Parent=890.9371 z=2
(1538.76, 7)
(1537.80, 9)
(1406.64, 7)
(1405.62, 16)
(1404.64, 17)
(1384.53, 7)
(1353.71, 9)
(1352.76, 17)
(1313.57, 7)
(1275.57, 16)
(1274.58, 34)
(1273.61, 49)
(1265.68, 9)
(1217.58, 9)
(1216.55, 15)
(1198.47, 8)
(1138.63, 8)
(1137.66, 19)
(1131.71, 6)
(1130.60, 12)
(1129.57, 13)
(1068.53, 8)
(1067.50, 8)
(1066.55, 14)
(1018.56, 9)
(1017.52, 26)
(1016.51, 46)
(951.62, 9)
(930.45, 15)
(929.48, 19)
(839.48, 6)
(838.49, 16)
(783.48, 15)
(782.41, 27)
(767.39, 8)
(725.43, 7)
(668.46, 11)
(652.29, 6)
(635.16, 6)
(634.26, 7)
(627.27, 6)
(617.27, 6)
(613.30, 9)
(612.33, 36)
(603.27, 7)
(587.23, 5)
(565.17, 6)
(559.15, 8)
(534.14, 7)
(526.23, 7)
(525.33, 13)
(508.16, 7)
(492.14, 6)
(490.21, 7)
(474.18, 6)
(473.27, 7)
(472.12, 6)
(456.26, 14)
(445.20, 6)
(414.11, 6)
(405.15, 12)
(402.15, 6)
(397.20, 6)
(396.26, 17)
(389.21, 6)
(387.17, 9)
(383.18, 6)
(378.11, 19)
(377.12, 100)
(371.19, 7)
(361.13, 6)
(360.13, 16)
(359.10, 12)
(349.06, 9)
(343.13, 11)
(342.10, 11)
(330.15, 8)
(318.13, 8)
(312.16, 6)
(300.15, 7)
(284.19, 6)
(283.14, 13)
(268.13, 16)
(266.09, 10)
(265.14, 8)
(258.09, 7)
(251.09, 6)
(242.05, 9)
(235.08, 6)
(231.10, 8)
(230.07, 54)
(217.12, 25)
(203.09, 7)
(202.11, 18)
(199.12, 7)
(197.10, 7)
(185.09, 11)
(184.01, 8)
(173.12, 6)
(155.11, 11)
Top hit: NDFMGSLSFGISELQK[Label:13C(6)15N(2)] (prob. 0.99)
Mods: a heavy SILAC label on K16
Elemental formula: C72[13C]6H121N17[15N]2O26S
Mass error: +0.2 ppm
Intensity explained: 57%
Protein: Protein kinase C beta type (PRKCB, P05771)
Taxon: Homo sapiens
Observed mass: 1779.860 Da
Residues the ladder does not order: N1-D2
Assigned peaks:
y1 155.11
y2 283.14
y3 396.26
y4 525.33
y5 612.33
y6 725.43
y7 782.41
y8 929.48
y9 1016.51
y10 1129.57
y11 1216.55
y12 1273.61
y13 1404.64
b2 230.07
b3 377.12
b4 508.16
b5 565.17
b6 652.29
y2-H2O 265.14
y2-NH3 266.09
y8-H2O^2+ 456.26
b3-H2O 359.10
b3-NH3 360.13
b4-H2O 490.21
b6-H2O 634.26
a2 202.11
a3 349.06
b3 M+1 378.11
y3 M+1 397.20
y5 M+1 613.30
y7 M+1 783.48
y8 M+1 930.45
y9 M+1 1017.52
y10 M+1 1130.60
y11 M+1 1217.58
y12 M+1 1274.58
y13 M+1 1405.62

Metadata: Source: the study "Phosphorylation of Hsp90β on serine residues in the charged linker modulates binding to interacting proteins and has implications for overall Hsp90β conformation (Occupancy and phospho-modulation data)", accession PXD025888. Sample: Homo sapiens. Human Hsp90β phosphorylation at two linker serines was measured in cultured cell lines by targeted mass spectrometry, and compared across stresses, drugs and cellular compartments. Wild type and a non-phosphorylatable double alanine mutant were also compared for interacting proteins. Instrument of acquisition: Orbitrap Fusion. MS2 resolution: low (0.5 m/z tolerance).